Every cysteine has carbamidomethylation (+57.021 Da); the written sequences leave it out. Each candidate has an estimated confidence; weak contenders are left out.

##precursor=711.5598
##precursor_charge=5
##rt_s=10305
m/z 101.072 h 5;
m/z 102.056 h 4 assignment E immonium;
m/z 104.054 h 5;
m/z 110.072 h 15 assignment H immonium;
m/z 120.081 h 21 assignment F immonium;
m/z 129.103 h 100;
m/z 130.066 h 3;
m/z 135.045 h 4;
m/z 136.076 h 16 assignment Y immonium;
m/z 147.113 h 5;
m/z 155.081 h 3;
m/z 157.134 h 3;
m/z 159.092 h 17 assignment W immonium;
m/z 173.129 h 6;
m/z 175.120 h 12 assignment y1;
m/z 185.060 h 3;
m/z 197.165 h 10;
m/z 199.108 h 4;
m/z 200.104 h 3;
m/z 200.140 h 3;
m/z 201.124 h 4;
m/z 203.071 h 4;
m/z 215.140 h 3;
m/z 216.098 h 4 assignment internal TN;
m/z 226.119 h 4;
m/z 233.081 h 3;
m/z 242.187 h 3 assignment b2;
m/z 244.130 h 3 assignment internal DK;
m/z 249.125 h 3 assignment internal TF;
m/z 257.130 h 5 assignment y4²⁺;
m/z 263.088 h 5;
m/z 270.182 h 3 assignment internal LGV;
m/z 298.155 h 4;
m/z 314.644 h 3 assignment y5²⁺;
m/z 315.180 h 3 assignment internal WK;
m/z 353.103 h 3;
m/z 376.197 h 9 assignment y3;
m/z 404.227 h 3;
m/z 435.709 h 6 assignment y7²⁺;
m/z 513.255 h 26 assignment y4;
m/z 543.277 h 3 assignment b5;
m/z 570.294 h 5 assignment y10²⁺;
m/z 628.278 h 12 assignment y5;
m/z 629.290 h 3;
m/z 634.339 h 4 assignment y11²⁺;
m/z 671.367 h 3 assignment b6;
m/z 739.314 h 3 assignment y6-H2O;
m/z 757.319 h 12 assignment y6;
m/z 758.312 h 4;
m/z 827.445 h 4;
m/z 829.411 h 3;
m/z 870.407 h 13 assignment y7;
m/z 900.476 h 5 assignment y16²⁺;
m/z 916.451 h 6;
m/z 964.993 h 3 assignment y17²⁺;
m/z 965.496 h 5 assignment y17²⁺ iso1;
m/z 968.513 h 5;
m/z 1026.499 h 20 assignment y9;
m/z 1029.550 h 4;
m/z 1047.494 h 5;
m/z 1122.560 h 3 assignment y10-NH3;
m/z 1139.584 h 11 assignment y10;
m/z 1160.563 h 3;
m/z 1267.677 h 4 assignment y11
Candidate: KIADDKYNDTFWKEFGTNIKLGVIEDHSNR
Estimated confidence: 0.90
Chemical formula: C159H241N43O50; Monoisotopic mass: 3552.7637 Da; Error: -0.3 ppm; Protein: Endoplasmin (HSP90B1, P14625); Species: Homo sapiens; Measured neutral mass: 3552.763 Da

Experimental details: The biological source of the sample is Homo sapiens. Conditions of this sample: material: peripheral blood mononuclear cells; treatment: inflammatory stimulation; extract: cytoplasmic protein fraction; method: Q Exactive, shotgun LC-MS/MS. The enzyme used for digestion was trypsin. Fragmentation: HCD.